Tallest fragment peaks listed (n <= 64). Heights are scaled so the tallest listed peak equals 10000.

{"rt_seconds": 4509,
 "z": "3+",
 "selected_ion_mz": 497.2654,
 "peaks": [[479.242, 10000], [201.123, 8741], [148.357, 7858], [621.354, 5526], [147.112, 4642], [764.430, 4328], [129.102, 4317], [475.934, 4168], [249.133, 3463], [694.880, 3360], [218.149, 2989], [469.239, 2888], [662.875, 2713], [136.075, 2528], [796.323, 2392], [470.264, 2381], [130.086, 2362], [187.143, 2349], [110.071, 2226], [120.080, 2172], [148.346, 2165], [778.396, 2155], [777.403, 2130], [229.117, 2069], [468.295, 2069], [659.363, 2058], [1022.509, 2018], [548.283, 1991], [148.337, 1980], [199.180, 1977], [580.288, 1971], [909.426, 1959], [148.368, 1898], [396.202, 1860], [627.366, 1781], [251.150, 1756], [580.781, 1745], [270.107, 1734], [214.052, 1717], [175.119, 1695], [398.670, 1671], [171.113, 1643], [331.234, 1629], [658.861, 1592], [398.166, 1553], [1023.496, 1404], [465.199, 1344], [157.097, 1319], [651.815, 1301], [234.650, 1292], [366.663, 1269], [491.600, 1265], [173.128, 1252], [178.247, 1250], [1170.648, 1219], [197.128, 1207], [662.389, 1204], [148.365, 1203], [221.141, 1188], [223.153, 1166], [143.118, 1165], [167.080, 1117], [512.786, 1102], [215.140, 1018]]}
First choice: TM(ox)FREDLIHIAK 99%
Mods: oxidation on M2; Molecular formula: C66H108N18O19S; Calculated monoisotopic mass: 1488.7759 Da; Precursor error: -1.0 ppm; Matched intensity: 38%; Bond coverage: 8 of 11
Ions assigned:
| m/z | ion |
|---|---|
| 110.071 | imm. H |
| 120.080 | imm. F |
| 129.102 | y1-H2O |
| 130.086 | y1-NH3 |
| 147.112 | y1 |
| 201.123 | y2-NH3 |
| 218.149 | y2 |
| 234.650 | y4++ |
| 331.234 | y3 |
| 398.670 | b6++ |
| 468.295 | y4 |
| 475.934 | precursor-CH4SO+++ |
| 580.288 | b9++ |
| 621.354 | y10++ |
| 662.875 | y11-CH4SO++ |
| 694.880 | y11++ |
| 796.323 | b6 |
| 909.426 | b7 |
| 1022.509 | b8 |

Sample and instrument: The sample: organism: Saccharomyces cerevisiae. The enzyme used for digestion was trypsin. Fragmented using HCD.